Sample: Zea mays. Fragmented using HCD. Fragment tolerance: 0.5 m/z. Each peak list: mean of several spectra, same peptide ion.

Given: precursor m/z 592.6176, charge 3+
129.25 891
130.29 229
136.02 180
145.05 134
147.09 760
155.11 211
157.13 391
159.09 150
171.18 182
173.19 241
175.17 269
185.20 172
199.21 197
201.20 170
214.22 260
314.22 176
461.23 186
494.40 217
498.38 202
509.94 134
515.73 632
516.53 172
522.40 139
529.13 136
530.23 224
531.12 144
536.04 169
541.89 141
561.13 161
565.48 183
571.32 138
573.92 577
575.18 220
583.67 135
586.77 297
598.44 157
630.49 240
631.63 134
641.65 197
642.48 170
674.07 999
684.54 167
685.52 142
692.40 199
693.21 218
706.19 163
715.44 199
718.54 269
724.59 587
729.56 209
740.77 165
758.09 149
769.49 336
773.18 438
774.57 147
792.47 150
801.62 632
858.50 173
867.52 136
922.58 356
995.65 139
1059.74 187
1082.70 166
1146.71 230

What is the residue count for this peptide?
It contains 17 residues.

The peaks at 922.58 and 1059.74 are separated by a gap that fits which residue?
Difference 137.16, in line with histidine (H) (residue mass 137.06).

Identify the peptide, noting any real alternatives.
SSGPTSISHGM(ox)WANSLK
Match confidence: 0.98
Alternative assignments: none close

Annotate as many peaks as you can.
147.09: y1 | 718.54: y6 | 922.58: y8 | 1059.74: y9 | 1146.71: y10 | 573.92: y10^2 | 674.07: y12^2 | 724.59: y13^2 | 773.18: y14^2 | 515.73: y14^3 | 801.62: y15^2 | 175.17: b2 | 129.25: y1-18 | 157.13: b2-18 | 214.22: b3-18 | 530.23: y9^2 or b11^2 | 630.49: b7 or y11^2 | 715.44: b14^2 or y13-18^2 | 586.77: p-18^3 | 159.09: imm(W)

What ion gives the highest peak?
Ion: y12^2. m/z: 674.07. Corresponds to the last 12 residues (SISHGMWANSLK), charge 2+.

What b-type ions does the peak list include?
b2.

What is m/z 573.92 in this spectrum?
mz=573.92; ion=y10^2; description=the last 10 residues (SHGMWANSLK), charge 2+